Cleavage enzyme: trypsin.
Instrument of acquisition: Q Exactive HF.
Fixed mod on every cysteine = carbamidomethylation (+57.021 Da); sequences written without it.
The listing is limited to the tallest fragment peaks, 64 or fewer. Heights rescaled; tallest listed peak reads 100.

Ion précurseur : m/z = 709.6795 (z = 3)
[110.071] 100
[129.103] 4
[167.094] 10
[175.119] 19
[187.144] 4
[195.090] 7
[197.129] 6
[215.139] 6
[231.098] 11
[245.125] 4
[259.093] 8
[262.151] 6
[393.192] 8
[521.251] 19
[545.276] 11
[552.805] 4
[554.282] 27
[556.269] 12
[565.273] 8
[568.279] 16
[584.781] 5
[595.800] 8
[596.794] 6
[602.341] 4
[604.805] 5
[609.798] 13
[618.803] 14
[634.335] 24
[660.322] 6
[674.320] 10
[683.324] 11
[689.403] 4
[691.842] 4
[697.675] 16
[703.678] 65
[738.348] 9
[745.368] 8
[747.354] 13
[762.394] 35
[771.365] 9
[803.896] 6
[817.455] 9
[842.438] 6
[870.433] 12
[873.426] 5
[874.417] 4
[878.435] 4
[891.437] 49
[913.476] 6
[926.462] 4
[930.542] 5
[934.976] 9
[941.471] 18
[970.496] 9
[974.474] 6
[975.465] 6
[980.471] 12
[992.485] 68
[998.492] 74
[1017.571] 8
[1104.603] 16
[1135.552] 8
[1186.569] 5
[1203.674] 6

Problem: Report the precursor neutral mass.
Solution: 2126.017 Da, calculated as (m/z − 1.00728) × 3.

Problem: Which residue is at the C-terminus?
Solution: Residue: arginine (R).

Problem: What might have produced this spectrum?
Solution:
1) EELNREVAGHTEQLQMSR: confident, 99%

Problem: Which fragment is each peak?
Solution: 110.07 [immonium H]; 167.09 [internal GH-CO]; 175.12 [y1+]; 195.09 [internal GH]; 231.10 [a2+]; 245.13 [y2-NH3+]; 259.09 [b2+]; 262.15 [y2+]; 393.19 [y3+]; 521.25 [y4+]; 556.27 [y9-H2O++]; 565.27 [y9++]; 568.28 [b10++]; 584.78 [y10-H2O++]; 609.80 [b11-H2O++]; 618.80 [b11++]; 634.34 [y5+]; 674.32 [b12-H2O++]; 683.32 [b12++]; 703.68 [parent-H2O+++]; 738.35 [b13-H2O++]; 745.37 [y6-NH3+]; 747.35 [b13++]; 762.39 [y6+]; 771.37 [b6+]; 803.90 [b14++]; 842.44 [a7+]; 870.43 [b7+]; 873.43 [y7-H2O+]; 874.42 [y7-NH3+]; 878.44 [y15++]; 891.44 [y7+]; 913.48 [a8+]; 926.46 [y16-NH3++]; 934.98 [y16++]; 941.47 [b8+]; 970.50 [a9+]; 974.47 [y8-H2O+]; 975.47 [y8-NH3+]; 992.49 [y8+]; 998.49 [b9+]; 1135.55 [b10+]; 1186.57 [y10+]